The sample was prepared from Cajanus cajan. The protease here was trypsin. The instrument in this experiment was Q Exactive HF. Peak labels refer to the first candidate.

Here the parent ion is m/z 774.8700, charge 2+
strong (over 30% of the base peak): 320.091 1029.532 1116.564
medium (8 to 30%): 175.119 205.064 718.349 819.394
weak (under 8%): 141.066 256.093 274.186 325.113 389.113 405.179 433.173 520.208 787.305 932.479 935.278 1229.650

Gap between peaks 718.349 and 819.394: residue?
The gap amounts to 101.045; the matching residue is threonine (T) at residue mass 101.048.

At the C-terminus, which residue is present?
R (arginine).

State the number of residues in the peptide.
15 residues in total.

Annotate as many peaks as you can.
175.119 → y1 +R
274.186 → y2 +V
718.349 → y7
819.394 → y8 +T
932.479 → y9 +L
1029.532 → y10 +P
1116.564 → y11 +S
1229.650 → y12 +I
205.064 → b2 +M[Oxidation]G
320.091 → b3 +D
433.173 → b4 +I
520.208 → b5 +S
141.066 → b2-CH4SO
256.093 → b3-CH4SO
405.179 → a4

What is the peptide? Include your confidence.
M[Oxidation]GDISPLTGSNGEVR 0.99

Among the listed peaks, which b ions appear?
b2, b3, b4 and b5.